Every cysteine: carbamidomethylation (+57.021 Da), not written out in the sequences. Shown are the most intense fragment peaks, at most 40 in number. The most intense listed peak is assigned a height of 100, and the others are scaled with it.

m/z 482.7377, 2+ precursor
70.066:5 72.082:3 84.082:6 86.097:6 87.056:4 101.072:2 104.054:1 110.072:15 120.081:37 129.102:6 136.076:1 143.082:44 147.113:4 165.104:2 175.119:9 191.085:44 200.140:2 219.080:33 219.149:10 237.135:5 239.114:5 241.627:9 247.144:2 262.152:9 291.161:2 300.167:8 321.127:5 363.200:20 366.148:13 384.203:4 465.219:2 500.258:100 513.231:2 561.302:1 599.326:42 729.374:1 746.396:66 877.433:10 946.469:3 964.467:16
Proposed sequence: SMFVHTSR
Confidence: 99%
Other candidates: n/a
PTMs: none; Chemical formula: C41H65N13O12S; Precursor error: +1.3 ppm; Intensity explained: 84%; From protein: Large ribosomal subunit protein uL3 (BJF96_g443, A0A2J8CI74); Residues: 342-349; Taxon: Verticillium dahliae
Annotation: 175.119 [y1]; 262.152 [y2]; 363.200 [y3]; 500.258 [y4]; 599.326 [y5]; 300.167 [y5(2+)]; 746.396 [y6]; 877.433 [y7]; 219.080 [b2]; 366.148 [b3]; 465.219 [b4]; 241.627 [y4-H2O(2+)]; 291.161 [y5-H2O(2+)]; 729.374 [y6-NH3]; 191.085 [a2]; 964.467 [precursor]; 219.149 [int FV-CO]; 237.135 [int VH]; 239.114 [int HT]; 247.144 [int FV]; 384.203 [int FVH]; 72.082 [imm. V]; 104.054 [imm. M]; 110.072 [imm. H]; 120.081 [imm. F]

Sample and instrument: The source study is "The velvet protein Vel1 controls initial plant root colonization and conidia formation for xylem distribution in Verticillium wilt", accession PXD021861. In terms of species, the sample is from Verticillium dahliae JR2. Proteolysis: trypsin. The instrument in this experiment was Q Exactive HF. The peak lists were processed by MaxQuant, which moves fragments of known charge to their 1+ m/z.